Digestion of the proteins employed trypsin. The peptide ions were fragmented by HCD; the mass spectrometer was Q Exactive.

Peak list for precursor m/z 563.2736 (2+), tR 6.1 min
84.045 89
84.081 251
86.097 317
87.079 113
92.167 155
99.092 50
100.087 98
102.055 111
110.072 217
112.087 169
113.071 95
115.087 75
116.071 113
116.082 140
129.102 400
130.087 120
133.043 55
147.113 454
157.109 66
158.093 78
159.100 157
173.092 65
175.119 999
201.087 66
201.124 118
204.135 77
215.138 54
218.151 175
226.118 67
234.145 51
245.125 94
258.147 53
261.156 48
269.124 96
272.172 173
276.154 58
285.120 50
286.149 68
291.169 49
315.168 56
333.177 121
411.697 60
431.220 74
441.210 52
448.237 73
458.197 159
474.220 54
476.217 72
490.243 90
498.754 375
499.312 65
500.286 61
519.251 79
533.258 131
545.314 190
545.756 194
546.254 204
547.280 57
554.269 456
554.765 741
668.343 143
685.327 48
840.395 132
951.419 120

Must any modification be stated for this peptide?
No, there is none to report.

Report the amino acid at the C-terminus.
Arginine (R)

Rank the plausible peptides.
{"ERGDINHER": 0.99}

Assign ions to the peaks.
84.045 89 imm(E-H2O)
84.081 251 n/a
86.097 317 imm(L/I)
87.079 113 n/a
92.167 155 n/a
99.092 50 n/a
100.087 98 n/a
102.055 111 a1
110.072 217 imm(H)
112.087 169 imm(R-NH3)
113.071 95 n/a
115.087 75 n/a
116.071 113 n/a
116.082 140 n/a
129.102 400 n/a
130.087 120 n/a
133.043 55 n/a
147.113 454 n/a
157.109 66 y1-H2O
158.093 78 y1-NH3
159.100 157 n/a
173.092 65 n/a
175.119 999 y1
201.087 66 n/a
201.124 118 n/a
204.135 77 n/a
215.138 54 n/a
218.151 175 n/a
226.118 67 n/a
234.145 51 n/a
245.125 94 n/a
258.147 53 n/a
261.156 48 n/a
269.124 96 b2-NH3
272.172 173 n/a
276.154 58 n/a
285.120 50 n/a
286.149 68 b2
291.169 49 n/a
315.168 56 n/a
333.177 121 n/a
411.697 60 b7^2+
431.220 74 n/a
441.210 52 n/a
448.237 73 n/a
458.197 159 b4
474.220 54 n/a
476.217 72 b8^2+
490.243 90 y8-NH3^2+
498.754 375 y8^2+
499.312 65 n/a
500.286 61 n/a
519.251 79 n/a
533.258 131 n/a
545.314 190 n/a
545.756 194 n/a
546.254 204 n/a
547.280 57 n/a
554.269 456 p-H2O^2+
554.765 741 p-NH3^2+
668.343 143 y5
685.327 48 b6
840.395 132 y7
951.419 120 b8